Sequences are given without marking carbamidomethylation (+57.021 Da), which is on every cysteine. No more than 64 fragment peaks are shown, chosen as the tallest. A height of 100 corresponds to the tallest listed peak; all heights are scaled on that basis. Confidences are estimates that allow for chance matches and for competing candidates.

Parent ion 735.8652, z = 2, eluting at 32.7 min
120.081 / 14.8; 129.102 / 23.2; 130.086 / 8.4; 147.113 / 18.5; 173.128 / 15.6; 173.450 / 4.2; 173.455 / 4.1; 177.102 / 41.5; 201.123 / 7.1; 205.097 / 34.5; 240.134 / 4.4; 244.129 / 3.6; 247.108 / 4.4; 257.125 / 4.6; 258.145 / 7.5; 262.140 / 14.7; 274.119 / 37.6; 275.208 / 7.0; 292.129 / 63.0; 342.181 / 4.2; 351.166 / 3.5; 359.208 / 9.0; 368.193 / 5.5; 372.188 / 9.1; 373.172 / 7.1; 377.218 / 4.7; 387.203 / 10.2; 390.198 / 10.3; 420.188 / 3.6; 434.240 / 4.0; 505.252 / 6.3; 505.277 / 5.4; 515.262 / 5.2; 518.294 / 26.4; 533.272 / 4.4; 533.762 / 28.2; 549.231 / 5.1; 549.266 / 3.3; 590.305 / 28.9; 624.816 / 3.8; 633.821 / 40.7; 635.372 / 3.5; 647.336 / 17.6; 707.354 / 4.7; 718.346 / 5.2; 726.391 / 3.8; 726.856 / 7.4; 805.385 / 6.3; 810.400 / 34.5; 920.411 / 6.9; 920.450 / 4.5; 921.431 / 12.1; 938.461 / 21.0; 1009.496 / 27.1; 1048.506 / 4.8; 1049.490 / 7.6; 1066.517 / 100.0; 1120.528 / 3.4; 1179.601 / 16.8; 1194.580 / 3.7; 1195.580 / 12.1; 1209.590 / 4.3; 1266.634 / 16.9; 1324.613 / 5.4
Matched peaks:
m/z 120.081: immonium F
m/z 129.102: y1-H2O
m/z 130.086: y1-NH3
m/z 147.113: y1
m/z 173.128: int SL-CO
m/z 177.102: a2
m/z 201.123: int SL
m/z 205.097: b2
m/z 240.134: int EK-H2O
m/z 244.129: y2-H2O
m/z 257.125: int GAQ
m/z 258.145: int EK
m/z 262.140: y2
m/z 274.119: b3-H2O
m/z 292.129: b3
m/z 372.188: y3-H2O
m/z 373.172: y3-NH3
m/z 387.203: b4-H2O
m/z 390.198: y3
m/z 420.188: int GAQY
m/z 505.252: y8 2+
m/z 505.277: a6
m/z 515.262: b6-H2O
m/z 518.294: y4
m/z 533.272: b6
m/z 533.762: y9 2+
m/z 549.266: int QYEK
m/z 590.305: y10 2+
m/z 624.816: y11-H2O 2+
m/z 633.821: y11 2+
m/z 647.336: y5
m/z 707.354: y12 2+
m/z 726.856: precursor-H2O 2+
m/z 810.400: y6
m/z 920.450: y7-H2O
m/z 921.431: y7-NH3
m/z 938.461: y7
m/z 1009.496: y8
m/z 1048.506: y9-H2O
m/z 1049.490: y9-NH3
m/z 1066.517: y9
m/z 1179.601: y10
m/z 1209.590: b11
m/z 1266.634: y11
m/z 1324.613: b12
Sequence: GFSLGAQYEKQDK
ID confidence: 0.99
PTMs: none | Formula: C65H99N17O22 | Calculated monoisotopic mass: 1469.7151 Da | Mass error: +0.5 ppm | Explained intensity: 89% | Protein: Outer membrane porin (SMUL_0636, A0AA86AJX8) | Organism: Sulfurospirillum multivorans | Measured neutral mass: 1469.716 Da

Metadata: The study covers Sulfurospirillum multivorans and Sulfurospirillum cavolei NBRC 109482. Experimental condition: material: cells; extract: crude extract, short SDS gel cleanup. The proteins had been digested by trypsin. Note that the data were acquired on Orbitrap Fusion with HCD fragmentation.